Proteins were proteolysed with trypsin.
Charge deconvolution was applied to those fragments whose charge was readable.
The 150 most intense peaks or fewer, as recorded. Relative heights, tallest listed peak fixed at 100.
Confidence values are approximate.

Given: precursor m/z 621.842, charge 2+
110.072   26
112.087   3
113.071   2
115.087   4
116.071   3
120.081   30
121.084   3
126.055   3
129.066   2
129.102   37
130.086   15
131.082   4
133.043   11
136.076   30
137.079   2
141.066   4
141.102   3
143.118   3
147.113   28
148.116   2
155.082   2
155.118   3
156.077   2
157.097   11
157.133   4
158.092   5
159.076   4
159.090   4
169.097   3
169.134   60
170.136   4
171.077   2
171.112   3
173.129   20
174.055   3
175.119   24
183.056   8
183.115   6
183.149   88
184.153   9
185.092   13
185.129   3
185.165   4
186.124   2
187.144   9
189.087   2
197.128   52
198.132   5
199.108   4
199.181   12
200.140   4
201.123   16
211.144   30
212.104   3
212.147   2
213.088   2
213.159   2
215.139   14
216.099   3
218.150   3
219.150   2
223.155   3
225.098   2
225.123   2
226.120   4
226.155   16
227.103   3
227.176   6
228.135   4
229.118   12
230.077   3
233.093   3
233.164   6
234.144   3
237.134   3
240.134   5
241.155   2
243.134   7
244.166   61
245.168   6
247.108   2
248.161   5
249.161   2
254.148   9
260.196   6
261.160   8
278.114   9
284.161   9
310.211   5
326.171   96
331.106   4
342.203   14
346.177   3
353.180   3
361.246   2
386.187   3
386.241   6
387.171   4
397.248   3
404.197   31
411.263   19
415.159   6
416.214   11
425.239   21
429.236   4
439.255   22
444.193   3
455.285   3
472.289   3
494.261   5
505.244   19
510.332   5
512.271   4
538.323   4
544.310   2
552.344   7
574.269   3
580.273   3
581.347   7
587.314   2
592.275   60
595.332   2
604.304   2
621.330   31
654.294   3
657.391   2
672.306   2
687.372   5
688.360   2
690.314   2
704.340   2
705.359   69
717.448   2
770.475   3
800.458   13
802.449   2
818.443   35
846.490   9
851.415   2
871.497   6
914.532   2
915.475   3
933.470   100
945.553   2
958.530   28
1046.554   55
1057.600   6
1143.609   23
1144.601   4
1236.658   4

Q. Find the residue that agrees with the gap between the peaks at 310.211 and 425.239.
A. Peak-to-peak difference 115.028; matches aspartate (D), residue mass 115.027.

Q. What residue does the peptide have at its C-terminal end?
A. It is lysine (K).

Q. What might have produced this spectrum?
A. VPLDILSTC[Carbamidomethyl]PK
Estimated confidence: 99%
Lower-ranked matches: none

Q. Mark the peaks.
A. 129.102 -> y1-18, 130.086 -> y1-17, 133.043 -> immonium C(cam), 147.113 -> y1, 148.116 -> y1+i, 169.134 -> a2, 170.136 -> a2+i, 171.077 -> int ST-18, 173.129 -> int LS-28, 183.115 -> int LS-18, 183.149 -> int PL-28, 184.153 -> int PL-28+i, 189.087 -> int ST, 197.128 -> b2, 198.132 -> b2+i, 199.181 -> int IL-28, 201.123 -> int LS, 211.144 -> int PL, 212.147 -> int PL+i, 226.155 -> y2-18, 227.176 -> int IL, 229.118 -> int LD, 244.166 -> y2, 245.168 -> y2+i, 310.211 -> b3, 326.171 -> int PLD, 342.203 -> int LDI, 353.180 -> y6(2+), 386.187 -> y3-18, 387.171 -> y3-17, 404.197 -> y3, 425.239 -> b4, 429.236 -> int DILS, 439.255 -> int PLDI, 455.285 -> int LDIL, 505.244 -> y4, 538.323 -> b5, 574.269 -> y5-18, 592.275 -> y5, 705.359 -> y6, 818.443 -> y7, 933.470 -> y8, 1046.554 -> y9, 1143.609 -> y10